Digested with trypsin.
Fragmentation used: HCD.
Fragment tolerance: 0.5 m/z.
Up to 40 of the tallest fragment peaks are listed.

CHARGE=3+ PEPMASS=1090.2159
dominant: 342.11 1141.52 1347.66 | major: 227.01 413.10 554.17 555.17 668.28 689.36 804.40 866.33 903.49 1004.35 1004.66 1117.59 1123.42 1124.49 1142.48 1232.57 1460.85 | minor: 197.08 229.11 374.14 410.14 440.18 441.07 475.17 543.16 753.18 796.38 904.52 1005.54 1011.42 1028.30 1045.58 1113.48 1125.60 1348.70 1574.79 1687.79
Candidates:
1. KEPVENDESIPEDVLNLDDLTVDTLTNLK - 0.99
Mods: none | Precursor error: +0.4 ppm | Bonds covered: 14 of 28 | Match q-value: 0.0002 | Order taken from the database: K1-S9, P11-V14, T24-L25, N27-K29
Fragment annotation: y_3 at 374.14 | y_4 at 475.17 | y_6 at 689.36 | y_7 at 804.40 | y_8 at 903.49 | y_8 isotope at 904.52 | y_9 at 1004.66 | y_9 isotope at 1005.54 | b_9-NH3 at 1011.42 | b_9 at 1028.30 | a_10 at 1113.48 | y_10 at 1117.59 | b_10-H2O at 1123.42 | b_10 at 1141.52 | b_10 isotope at 1142.48 | y_11 at 1232.57 | y_12 at 1347.66 | y_12 isotope at 1348.70 | y_13 at 1460.85 | y_14 at 1574.79 | y_15 at 1687.79